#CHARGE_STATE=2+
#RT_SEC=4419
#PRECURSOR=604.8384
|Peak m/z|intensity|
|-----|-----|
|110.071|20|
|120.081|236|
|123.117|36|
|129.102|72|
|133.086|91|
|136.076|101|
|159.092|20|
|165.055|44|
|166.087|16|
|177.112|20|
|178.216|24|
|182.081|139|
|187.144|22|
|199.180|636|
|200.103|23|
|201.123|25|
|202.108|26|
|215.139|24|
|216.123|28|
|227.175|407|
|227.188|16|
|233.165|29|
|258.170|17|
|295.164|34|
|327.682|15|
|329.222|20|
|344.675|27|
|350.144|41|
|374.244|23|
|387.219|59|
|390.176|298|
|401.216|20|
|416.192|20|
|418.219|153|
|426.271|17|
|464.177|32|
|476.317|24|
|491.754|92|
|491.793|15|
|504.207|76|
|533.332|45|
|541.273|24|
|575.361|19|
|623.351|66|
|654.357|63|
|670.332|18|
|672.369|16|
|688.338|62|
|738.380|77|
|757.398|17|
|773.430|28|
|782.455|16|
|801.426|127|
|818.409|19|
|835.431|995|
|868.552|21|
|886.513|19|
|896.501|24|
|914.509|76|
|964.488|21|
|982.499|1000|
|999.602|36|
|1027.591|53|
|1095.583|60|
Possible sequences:
1. LIFPDRATLY | very strong
Calculated mass: 1207.6601 Da | Error: +1.8 ppm | Bond coverage: 7 of 9 | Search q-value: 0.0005 | Protein match: Protein arginine N-methyltransferase 1 (PRMT1, Q99873) | Protein positions: 190-199 | Species: Homo sapiens
Marked peaks: 120.081 -> Imm-F, 136.076 -> Imm-Y, 182.081 -> y1, 187.144 -> internal TL-CO, 199.180 -> a2, 215.139 -> internal TL, 227.175 -> b2, 295.164 -> y2, 374.244 -> b3, 418.219 -> y7++, 491.754 -> y8++, 541.273 -> internal PDRAT, 623.351 -> y5, 654.357 -> internal PDRATL, 738.380 -> y6, 818.409 -> y7-NH3, 835.431 -> y7, 886.513 -> a8, 896.501 -> b8-H2O, 914.509 -> b8, 964.488 -> y8-H2O, 982.499 -> y8, 999.602 -> a9, 1027.591 -> b9, 1095.583 -> y9

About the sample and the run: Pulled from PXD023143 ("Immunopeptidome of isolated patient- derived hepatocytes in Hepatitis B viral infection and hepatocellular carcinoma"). The sample derives from Homo sapiens. The sample: extract: HLA-I bound peptides (immunoprecipitation). The peptides went into the measurement without being digested by a protease. Data were collected with HCD fragmentation on Orbitrap Fusion Lumos.